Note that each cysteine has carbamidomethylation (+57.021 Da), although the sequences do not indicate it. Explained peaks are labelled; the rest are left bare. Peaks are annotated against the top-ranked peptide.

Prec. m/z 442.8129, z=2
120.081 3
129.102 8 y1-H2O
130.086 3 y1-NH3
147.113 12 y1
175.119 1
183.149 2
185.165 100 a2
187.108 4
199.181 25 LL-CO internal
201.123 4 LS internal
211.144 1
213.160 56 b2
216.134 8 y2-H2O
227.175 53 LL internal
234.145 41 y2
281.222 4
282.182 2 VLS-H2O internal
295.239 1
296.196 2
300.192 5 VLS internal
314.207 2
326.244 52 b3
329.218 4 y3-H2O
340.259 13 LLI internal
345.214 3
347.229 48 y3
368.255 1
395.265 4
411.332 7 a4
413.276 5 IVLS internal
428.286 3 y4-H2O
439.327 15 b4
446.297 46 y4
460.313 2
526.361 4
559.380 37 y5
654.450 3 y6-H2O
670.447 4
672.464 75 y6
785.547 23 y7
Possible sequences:
  VLLIVLSK - 99%
Modified residues: none; Formula: C43H81N9O10; Calculated mass: 883.6106 Da; Precursor mass error: +0.7 ppm; Explained intensity: 94%; Bond coverage: 7 of 7; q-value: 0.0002; Order taken from the database: none

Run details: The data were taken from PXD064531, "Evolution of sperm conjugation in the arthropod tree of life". Experimental condition: organism: Cuerna striata; material: spermatostyles (pooled from several males); extract: SDS-PAGE gel slice, in-gel tryptic digest; fraction: gel slice 2. The peptides come from proteins digested with trypsin. Note that the instrument was Orbitrap Fusion Lumos.